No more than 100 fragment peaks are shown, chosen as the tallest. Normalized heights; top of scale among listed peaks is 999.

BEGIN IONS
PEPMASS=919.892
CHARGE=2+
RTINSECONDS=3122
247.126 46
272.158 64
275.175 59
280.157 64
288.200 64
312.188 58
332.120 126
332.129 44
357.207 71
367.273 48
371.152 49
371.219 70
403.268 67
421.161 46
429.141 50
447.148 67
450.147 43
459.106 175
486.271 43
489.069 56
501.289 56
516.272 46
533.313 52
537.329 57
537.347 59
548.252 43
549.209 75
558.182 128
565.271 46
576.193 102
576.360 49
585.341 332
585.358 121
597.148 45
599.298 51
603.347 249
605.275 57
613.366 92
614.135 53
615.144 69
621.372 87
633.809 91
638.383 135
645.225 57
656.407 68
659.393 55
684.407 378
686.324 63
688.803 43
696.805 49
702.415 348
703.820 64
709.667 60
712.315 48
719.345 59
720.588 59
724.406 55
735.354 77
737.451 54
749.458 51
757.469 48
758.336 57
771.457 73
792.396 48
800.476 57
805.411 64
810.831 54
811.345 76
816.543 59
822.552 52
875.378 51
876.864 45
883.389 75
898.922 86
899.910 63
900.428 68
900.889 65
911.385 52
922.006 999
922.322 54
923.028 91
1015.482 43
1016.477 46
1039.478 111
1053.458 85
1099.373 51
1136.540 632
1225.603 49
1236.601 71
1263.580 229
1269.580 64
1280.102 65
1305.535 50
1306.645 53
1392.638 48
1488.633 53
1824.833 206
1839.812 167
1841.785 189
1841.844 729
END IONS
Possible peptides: {"EDAMEPLPAEIALSDAE with a potassium ion in place of a proton (+37.956 Da) (unlocalised)": "40%"}
Measured neutral mass: 1837.769 Da
Marked peaks:
421.161  y4
605.275  y6
1053.458  y10
1263.580  y12
1392.638  y13
447.148  b4
576.193  b5
883.389  b8
1305.535  b12
429.141  b4-H2O
558.182  b5-H2O
911.385  precursor-NH3++

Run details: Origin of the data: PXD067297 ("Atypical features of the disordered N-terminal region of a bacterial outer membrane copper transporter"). The material is from Caulobacter vibrioides NA1000. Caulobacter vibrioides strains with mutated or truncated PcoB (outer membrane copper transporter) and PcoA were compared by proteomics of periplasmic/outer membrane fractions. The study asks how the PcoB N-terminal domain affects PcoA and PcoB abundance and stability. Sample details: strain: NA1000; medium: PYE. Digestion was done with trypsin. Data acquired on timsTOF Pro.